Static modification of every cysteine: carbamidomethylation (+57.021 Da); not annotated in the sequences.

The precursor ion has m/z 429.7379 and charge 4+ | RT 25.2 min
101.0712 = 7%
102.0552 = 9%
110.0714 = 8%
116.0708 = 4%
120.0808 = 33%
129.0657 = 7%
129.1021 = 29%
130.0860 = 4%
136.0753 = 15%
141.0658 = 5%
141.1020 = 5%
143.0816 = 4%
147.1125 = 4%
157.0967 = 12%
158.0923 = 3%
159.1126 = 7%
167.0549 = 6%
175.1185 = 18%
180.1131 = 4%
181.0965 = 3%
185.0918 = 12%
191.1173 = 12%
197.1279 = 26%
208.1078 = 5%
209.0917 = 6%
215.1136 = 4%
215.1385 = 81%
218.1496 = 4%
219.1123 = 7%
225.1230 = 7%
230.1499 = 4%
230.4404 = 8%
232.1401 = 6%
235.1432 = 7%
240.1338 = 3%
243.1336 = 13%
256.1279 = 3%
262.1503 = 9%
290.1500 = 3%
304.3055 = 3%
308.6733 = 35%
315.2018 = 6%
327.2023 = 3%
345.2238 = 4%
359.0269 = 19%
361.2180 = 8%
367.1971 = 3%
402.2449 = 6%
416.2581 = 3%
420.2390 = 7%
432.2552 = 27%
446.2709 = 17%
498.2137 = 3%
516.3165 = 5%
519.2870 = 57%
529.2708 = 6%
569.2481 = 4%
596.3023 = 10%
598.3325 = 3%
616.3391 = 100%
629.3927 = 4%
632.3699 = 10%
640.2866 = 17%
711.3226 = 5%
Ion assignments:
  175.1185 y1+
  262.1503 y2+
  361.2180 y3+
  519.2870 y5+
  616.3391 b6+
  308.6733 b6++
  158.0923 y1-NH3+
  598.3325 b6-H2O+
  102.0552 E immonium
Interpretation: RATISSPLELEGTVSR
Reliability: 90%
Error: +0.7 ppm
Explained intensity: 31%
Bond coverage: 5 of 15

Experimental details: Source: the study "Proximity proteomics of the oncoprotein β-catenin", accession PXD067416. Source organism: Homo sapiens. Sample details: strain: HEK293T; material: cells, streptavidin pull-down of biotinylated proteins; treatment: biotin; dose: 500 µM biotin; time: 3 h biotin labelling; medium: DMEM with 10% fetal bovine serum. Proteins were cut into peptides with trypsin. Spectra from LTQ Orbitrap Velos, fragmentation method HCD.